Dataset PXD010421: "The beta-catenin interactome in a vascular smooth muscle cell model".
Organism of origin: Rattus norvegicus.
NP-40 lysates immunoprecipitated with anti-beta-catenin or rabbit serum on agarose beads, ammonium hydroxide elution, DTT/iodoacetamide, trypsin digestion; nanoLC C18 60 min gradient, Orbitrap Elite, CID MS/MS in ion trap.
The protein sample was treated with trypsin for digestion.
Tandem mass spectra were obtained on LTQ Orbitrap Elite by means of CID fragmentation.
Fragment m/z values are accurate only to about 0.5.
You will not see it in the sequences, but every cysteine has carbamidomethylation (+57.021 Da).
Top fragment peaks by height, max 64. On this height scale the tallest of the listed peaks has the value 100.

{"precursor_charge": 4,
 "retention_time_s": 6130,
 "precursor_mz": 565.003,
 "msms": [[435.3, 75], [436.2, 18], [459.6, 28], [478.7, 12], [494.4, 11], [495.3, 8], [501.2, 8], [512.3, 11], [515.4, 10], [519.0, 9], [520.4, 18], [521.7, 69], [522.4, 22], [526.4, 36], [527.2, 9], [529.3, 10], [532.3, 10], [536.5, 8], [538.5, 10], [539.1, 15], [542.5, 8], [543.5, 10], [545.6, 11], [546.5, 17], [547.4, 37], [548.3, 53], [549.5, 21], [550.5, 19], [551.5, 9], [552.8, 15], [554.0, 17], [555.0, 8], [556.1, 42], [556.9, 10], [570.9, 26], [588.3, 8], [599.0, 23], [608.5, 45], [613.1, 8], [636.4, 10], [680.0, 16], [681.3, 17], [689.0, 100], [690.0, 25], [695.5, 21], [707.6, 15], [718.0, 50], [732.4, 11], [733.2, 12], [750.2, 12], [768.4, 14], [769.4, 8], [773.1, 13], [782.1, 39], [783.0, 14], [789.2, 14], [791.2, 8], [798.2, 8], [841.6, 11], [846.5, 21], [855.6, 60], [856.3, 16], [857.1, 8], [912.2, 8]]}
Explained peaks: y3 = 435.3; y4 = 548.3; y5 = 695.5; y13++ = 789.2; b6 = 681.3; b7 = 768.4; b14++ = 782.1; b15++ = 855.6; b16++ = 912.2; y11++ or b12++ = 689.0; y14++ or b15-H2O++ = 846.5; y3 M+1 = 436.2; y4 M+1 = 549.5; b7 M+1 = 769.4
Plausible peptides:
1. HDELADSLPCAEGEFIFLR and a calcium ion in place of two protons (+37.947 Da), position not fixed by the fragments (prob. 40%)